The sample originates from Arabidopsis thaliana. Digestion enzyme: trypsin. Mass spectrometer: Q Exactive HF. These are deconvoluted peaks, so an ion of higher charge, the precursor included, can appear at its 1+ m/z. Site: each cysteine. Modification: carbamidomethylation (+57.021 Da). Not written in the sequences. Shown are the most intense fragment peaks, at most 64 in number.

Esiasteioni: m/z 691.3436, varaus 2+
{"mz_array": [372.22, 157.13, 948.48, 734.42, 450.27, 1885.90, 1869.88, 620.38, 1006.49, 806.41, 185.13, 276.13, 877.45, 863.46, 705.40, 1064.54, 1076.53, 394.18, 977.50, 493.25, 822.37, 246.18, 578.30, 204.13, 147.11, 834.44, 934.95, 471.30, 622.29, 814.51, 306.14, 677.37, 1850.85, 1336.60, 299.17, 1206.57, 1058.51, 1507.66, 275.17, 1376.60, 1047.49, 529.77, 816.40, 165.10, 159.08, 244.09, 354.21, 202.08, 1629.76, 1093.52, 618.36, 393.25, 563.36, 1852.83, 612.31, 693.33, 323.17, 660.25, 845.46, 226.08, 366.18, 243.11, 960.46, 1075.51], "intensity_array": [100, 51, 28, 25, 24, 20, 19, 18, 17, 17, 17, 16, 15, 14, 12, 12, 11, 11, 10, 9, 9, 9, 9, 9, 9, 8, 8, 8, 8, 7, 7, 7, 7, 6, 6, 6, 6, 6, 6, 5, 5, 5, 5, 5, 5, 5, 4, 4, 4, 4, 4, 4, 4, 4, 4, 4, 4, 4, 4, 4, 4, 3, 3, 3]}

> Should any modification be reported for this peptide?
No modification to report.

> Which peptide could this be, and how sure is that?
{"SAFQNESFVPAGK": "firm"}

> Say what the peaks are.
147.11 [y1]; 204.13 [y2]; 275.17 [y3]; 372.22 [y4]; 471.30 [y5]; 618.36 [y6]; 705.40 [y7]; 834.44 [y8]; 948.48 [y9]; 1076.53 [y10]; 612.31 [y11++]; 159.08 [b2]; 306.14 [b3]; 354.21 [y4-H2O]; 529.77 [y10-H2O++]; 1206.57 [y11-NH3]; 660.25 [b6-NH3]